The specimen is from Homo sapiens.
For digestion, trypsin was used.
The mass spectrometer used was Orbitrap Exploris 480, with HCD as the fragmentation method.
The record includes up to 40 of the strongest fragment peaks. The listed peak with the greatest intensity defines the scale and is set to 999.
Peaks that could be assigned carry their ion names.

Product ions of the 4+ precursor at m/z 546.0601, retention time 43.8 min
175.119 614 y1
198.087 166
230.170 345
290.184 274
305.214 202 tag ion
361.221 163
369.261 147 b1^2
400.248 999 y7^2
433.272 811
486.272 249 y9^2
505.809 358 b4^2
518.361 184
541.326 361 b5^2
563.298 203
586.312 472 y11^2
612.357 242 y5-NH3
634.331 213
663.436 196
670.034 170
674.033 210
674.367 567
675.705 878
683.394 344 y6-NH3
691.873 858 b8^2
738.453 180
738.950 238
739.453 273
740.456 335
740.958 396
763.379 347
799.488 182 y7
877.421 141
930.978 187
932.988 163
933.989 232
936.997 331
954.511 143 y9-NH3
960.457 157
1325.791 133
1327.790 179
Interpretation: [TMTpro]-K[TMTpro]ASDAEGDVAALNRR
Assignment confidence: probable
Formula: C79[13C]14H159N25[15N]4O30
Precursor error: -2.1 ppm
Intensity explained: 40%
Bond coverage: 6 of 14
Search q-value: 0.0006
Precursor neutral mass: 2180.211 Da
Stretches of unproven order: A2-D4, G7-D8, V9-R14